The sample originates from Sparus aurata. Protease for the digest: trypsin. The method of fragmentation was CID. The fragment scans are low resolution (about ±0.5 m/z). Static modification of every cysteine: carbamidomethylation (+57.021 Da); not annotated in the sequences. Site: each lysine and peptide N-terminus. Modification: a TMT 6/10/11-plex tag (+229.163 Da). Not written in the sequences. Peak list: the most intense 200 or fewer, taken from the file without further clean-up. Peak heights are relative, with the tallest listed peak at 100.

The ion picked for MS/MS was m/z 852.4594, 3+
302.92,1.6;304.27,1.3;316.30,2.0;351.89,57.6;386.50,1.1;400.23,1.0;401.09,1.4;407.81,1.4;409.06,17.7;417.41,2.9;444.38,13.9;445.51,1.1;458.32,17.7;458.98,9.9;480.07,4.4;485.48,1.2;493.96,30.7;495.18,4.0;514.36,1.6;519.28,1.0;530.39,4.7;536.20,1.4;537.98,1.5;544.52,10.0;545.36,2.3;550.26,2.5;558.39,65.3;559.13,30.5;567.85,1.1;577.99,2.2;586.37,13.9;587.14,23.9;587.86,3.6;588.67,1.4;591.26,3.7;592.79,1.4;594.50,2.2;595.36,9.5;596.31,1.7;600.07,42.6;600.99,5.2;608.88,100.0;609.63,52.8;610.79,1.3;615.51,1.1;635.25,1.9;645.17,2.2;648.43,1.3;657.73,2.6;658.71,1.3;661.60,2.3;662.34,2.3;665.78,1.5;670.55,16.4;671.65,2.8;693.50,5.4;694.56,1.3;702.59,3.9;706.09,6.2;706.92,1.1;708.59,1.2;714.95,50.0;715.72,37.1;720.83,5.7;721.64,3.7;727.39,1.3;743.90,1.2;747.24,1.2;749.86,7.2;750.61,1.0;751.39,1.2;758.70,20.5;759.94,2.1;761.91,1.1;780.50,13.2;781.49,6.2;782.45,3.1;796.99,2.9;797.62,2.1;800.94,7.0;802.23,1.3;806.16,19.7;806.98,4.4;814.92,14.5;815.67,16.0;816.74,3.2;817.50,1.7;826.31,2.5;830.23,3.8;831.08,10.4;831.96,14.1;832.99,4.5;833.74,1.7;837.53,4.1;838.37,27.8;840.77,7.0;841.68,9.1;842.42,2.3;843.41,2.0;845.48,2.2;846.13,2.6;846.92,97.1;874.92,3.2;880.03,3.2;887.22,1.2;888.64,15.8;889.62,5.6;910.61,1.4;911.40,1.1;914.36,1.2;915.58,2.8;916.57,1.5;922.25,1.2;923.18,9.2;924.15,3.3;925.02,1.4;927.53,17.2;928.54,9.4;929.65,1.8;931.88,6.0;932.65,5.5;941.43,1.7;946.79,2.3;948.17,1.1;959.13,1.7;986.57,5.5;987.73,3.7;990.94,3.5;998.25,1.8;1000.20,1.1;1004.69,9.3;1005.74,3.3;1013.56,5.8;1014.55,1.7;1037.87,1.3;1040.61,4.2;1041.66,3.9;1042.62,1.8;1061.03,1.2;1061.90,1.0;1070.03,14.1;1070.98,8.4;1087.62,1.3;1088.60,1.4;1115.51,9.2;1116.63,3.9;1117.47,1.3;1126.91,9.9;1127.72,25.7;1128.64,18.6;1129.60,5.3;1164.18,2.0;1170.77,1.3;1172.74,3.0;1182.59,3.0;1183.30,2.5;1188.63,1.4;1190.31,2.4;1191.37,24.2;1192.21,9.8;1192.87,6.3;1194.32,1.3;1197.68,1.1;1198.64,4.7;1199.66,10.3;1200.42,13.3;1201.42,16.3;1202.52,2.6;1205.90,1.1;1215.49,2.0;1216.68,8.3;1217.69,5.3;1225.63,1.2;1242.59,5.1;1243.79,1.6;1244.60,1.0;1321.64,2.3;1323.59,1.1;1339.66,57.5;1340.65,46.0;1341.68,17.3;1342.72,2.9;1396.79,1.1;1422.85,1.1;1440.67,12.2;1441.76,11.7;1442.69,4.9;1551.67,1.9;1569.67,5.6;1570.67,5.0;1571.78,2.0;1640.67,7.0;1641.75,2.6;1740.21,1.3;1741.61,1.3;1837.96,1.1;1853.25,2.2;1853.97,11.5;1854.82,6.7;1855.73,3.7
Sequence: KDNVAETPDSLFSYLIER (confidence 0.99)
Modified residues: only the fixed ones
Mass error: -4.7 ppm
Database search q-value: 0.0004
From protein: Dynein axonemal heavy chain 2 (DNAH2, A0A671XQT1)
Protein positions: 2670-2687
Taxon: Sparus aurata
Neutral mass: 2554.356 Da
Ions assigned: 417.41 [y3 +IER], 530.39 [y4 +L], 693.50 [y5 +Y], 780.50 [y6 +S], 927.53 [y7 +F], 1040.61 [y8 +L], 1127.72 [y9 +S], 1242.59 [y10 +D], 1339.66 [y11 +P], 670.55 [y11^2], 1440.67 [y12 +T], 720.83 [y12^2], 1569.67 [y13 +E], 1640.67 [y14 +A], 1853.97 [y16 +NV], 702.59 [b2 +KD], 351.89 [b2^2], 409.06 [b3^2 +N], 915.58 [b4 +V], 458.32 [b4^2], 986.57 [b5 +A], 493.96 [b5^2], 1115.51 [b6 +E], 558.39 [b6^2], 1216.68 [b7 +T], 608.88 [b7^2], 714.95 [b9^2 +PD], 758.70 [b10^2 +S], 814.92 [b11^2 +L], 888.64 [b12^2 +F], 1013.56 [b14^2 +SY], 1070.03 [b15^2 +L], 1126.91 [b16^2 +I], 1191.37 [b17^2 +E], 1198.64 [b7-H2O], 1199.66 [b7-NH3], 806.16 [b11-H2O^2], 923.18 [b13-H2O^2], 1004.69 [b14-H2O^2], 694.56 [y5 13C], 781.49 [y6 13C], 916.57 [b4 13C], 928.54 [y7 13C], 987.73 [b5 13C], 1116.63 [b6 13C], 1128.64 [y9 13C], 1217.69 [b7 13C], 1340.65 [y11 13C], 1441.76 [y12 13C], 1570.67 [y13 13C], 1641.75 [y14 13C], 1854.82 [y16 13C]